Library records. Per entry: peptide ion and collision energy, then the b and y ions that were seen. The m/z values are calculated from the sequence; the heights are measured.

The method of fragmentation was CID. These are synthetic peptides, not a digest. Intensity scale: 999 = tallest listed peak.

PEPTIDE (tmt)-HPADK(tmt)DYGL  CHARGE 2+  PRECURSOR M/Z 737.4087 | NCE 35
<pre>
> 561.819;999 "b6²⁺"
> 1107.588;919 "y8"
> 824.472;470 "y5"
> 650.346;420 "b4"
> 367.229;390 "b1"
> 643.351;150 "b7²⁺"
> 671.861;120 "b8²⁺"
> 554.298;50 "y8²⁺"
> 939.498;50 "y6"
> 504.306;30 "b5²⁺"
> 1010.536;30 "y7"
> 535.319;20 "b3"
</pre>

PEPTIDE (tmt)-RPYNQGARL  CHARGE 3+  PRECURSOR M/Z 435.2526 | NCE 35
<pre>
> 508.777;999 "b7²⁺"
> 416.262;749 "y4"
> 380.719;250 "b4²⁺"
> 473.259;250 "b6²⁺"
> 544.320;250 "y5"
</pre>

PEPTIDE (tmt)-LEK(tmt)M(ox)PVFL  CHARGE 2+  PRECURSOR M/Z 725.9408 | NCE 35
<pre>
> 586.859;999 "b6²⁺"
> 660.393;789 "b7²⁺"
> 554.817;709 "y7²⁺"
> 472.297;150 "b2"
> 488.799;150 "b4²⁺"
> 976.590;110 "b4"
> 1108.627;80 "y7"
> 343.254;70 "b1"
> 537.325;70 "b5²⁺"
> 829.555;70 "b3"
> 979.585;60 "y6"
> 475.292;50 "y4"
> 279.170;20 "y2"
> 490.296;20 "y6²⁺"
> 622.327;20 "y5"
> 378.239;10 "y3"
> 1073.643;10 "b5"
> 1172.711;10 "b6"
</pre>

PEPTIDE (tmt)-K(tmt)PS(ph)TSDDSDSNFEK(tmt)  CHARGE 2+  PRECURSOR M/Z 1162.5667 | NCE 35
<pre>
> 587.428;999 "b1"
> 853.462;799 "y5"
> 1055.521;759 "y7"
> 1640.653;390 "y12"
> 1737.705;320 "y13"
> 1170.548;310 "y8"
> 1471.672;230 "b9"
> 1269.613;220 "b7"
> 974.932;140 "b13²⁺"
> 1473.654;130 "y11"
> 376.276;120 "y1"
> 766.430;70 "y4"
> 1285.575;70 "y9"
> 1372.607;70 "y10"
> 836.877;60 "b11²⁺"
> 968.489;60 "y6"
> 652.387;50 "y3"
> 1039.559;50 "b5"
> 1948.858;50 "b13"
> 505.318;30 "y2"
> 686.807;30 "y10²⁺"
> 820.830;20 "y12²⁺"
> 952.527;20 "b4"
> 869.356;10 "y13²⁺"
> 1819.815;10 "b12"
</pre>

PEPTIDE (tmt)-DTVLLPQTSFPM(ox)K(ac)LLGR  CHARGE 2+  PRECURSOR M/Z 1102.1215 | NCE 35
<pre>
> 1432.762;999 "y12"
> 771.481;979 "b5"
> 658.397;619 "b4"
> 545.313;250 "b3"
> 1545.846;150 "y13"
> 446.245;90 "b2"
> 1658.930;90 "y14"
> 872.502;80 "y7"
> 1331.741;60 "b10"
> 345.197;50 "b1"
> 996.593;50 "b7"
> 1859.019;50 "b14"
> 1019.571;40 "y8"
> 1207.650;40 "y10"
> 1184.672;30 "b9"
> 628.414;20 "y5"
> 773.427;20 "y13²⁺"
> 1106.603;20 "y9"
> 1335.709;20 "y11"
> 1745.935;20 "b13"
> 1757.998;20 "y15"
> 1972.103;20 "b15"
> 458.309;10 "y4"
> 716.884;10 "y12²⁺"
> 868.534;10 "b6"
> 873.471;10 "b13²⁺"
> 986.555;10 "b15²⁺"
> 1015.066;10 "b16²⁺"
</pre>

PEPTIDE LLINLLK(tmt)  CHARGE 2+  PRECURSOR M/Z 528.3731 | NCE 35
<pre>
> 489.360;999 "y2"
> 376.276;919 "y1"
> 567.386;589 "b5"
> 415.289;539 "y5²⁺"
> 716.487;410 "y4"
> 680.471;370 "b6"
> 454.302;240 "b4"
> 829.571;140 "y5"
> 227.175;130 "b2"
> 602.444;130 "y3"
> 340.259;100 "b3"
> 358.747;100 "y4²⁺"
> 471.831;30 "y6²⁺"
</pre>

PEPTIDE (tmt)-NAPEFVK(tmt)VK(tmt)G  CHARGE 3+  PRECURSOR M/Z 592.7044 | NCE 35
<pre>
> 568.384;999 "y6²⁺"
> 681.431;989 "y8²⁺"
> 344.213;460 "b1"
> 415.250;450 "b2"
> 716.950;400 "y9²⁺"
> 641.346;320 "b4"
> 433.297;300 "y2"
> 532.366;300 "y3"
> 622.874;300 "b7²⁺"
> 445.315;260 "y4²⁺"
> 672.408;190 "b8²⁺"
> 788.414;150 "b5"
> 889.624;150 "y4"
> 494.850;140 "y5²⁺"
> 887.482;100 "b6"
> 988.692;40 "y5"
> 632.905;30 "y7²⁺"
> 1135.760;30 "y6"
> 512.303;20 "b3"
> 1361.856;20 "y8"
</pre>

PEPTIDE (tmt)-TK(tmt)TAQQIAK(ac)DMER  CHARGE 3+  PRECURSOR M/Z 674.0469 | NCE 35
<pre>
> 793.469;999 "b10²⁺"
> 558.843;470 "b6²⁺"
> 615.385;430 "b7²⁺"
> 435.202;380 "y3"
> 494.813;330 "b5²⁺"
> 791.372;290 "y6"
> 650.903;230 "b8²⁺"
> 923.511;170 "b12²⁺"
> 735.956;160 "b9²⁺"
> 904.456;150 "y7"
> 845.461;120 "y12²⁺"
> 395.265;100 "b3²⁺"
> 430.784;100 "b4²⁺"
> 550.229;90 "y4"
> 720.334;90 "y5"
> 616.309;80 "y10²⁺"
> 858.990;70 "b11²⁺"
> 1032.514;70 "y8"
> 860.561;60 "b4"
> 988.619;50 "b5"
> 1160.573;50 "y9"
> 331.218;30 "b1"
> 344.742;30 "b2²⁺"
> 789.523;30 "b3"
> 1116.678;30 "b6"
> 1231.610;30 "y10"
> 688.476;20 "b2"
> 1229.762;20 "b7"
> 1300.799;20 "b8"
> 1332.658;20 "y11"
> 304.162;10 "y2"
> 396.189;10 "y6²⁺"
> 580.790;10 "y9²⁺"
</pre>

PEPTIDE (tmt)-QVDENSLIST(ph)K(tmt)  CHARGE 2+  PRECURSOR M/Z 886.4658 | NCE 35
<pre>
> 376.276;999 "y1"
> 572.324;959 "b3"
> 1128.610;699 "b8"
> 815.410;290 "b5"
> 701.367;270 "b4"
> 1015.526;230 "b7"
> 757.406;210 "y4"
> 1200.607;200 "y8"
> 358.229;180 "b1"
> 557.290;180 "y2"
> 457.297;170 "b2"
> 644.322;150 "y3"
> 902.442;140 "b6"
> 1215.642;140 "b9"
> 658.321;110 "y9²⁺"
> 1071.565;110 "y7"
> 870.490;100 "y5"
> 957.522;100 "y6"
> 1315.634;90 "y9"
> 1414.703;90 "y10"
> 600.807;80 "y8²⁺"
> 1396.656;60 "b10"
> 536.286;50 "y7²⁺"
> 707.855;50 "y10²⁺"
</pre>